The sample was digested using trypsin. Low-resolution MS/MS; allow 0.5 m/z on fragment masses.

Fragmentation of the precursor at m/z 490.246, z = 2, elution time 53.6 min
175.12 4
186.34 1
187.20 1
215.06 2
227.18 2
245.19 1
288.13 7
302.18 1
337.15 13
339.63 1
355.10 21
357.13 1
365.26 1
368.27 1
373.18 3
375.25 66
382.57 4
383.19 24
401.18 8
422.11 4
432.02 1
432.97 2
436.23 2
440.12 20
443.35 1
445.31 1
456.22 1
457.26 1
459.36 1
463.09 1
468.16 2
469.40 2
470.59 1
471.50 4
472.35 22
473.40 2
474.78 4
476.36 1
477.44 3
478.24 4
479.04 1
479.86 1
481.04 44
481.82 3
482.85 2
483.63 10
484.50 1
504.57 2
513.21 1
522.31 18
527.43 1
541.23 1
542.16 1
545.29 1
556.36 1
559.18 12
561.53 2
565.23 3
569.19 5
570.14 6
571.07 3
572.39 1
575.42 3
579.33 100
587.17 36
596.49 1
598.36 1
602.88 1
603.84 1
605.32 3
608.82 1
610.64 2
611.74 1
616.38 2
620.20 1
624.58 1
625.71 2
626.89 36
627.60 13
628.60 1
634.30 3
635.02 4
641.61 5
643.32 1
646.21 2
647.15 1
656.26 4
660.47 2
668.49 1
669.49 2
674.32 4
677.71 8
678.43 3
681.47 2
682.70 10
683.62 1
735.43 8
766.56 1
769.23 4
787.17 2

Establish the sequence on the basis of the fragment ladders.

For the precursor at m/z 490.246 in charge state 2+, the neutral mass is 978.477 Da.

y ladder as read from the C-terminus, with water plus a proton (19.018) as the base:
y1 175.12: +156.10 = R
y2 288.13: +113.01 = L/I
y3 375.25: +87.12 = S
y4 522.31: +147.06 = F
y5 579.33: +57.02 = G
y6 678.43: +99.10 = V
y7 735.43: +57.00 = G
From: last y ion; to: whole peptide (MH+); difference: 244.05 = possibly D + E, or F + P, or L/I + M, or M(+15.99) + P

Series: b; read from: N-terminus; start: a proton (1.007):
b? 401.18: +400.17 = an unresolved gap
b? 605.32: +204.14 = possibly F + G, or G + M(+15.99)
Delta (MH+ - H2O - last b): 356.15 = an unresolved gap

Combined: [gap 244.05]GVGFSLR. These steps give only the mass of each gap. L stands for leucine or isoleucine, which have the same mass.

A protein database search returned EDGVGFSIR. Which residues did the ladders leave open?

Gap 244.05 -> ED (244.070)
Whole peptide: calculated 978.477 Da, measured 978.477.

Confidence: 99%
Peak labels: 175.12 y1 | 288.13 y2 | 373.18 a4 | 375.25 y3 | 383.19 b4-H2O | 401.18 b4 | 440.12 b5-H2O | 481.04 precursor-H2O²⁺ | 522.31 y4 | 579.33 y5 | 587.17 b6-H2O | 605.32 b6 | 674.32 b7-H2O | 678.43 y6 | 735.43 y7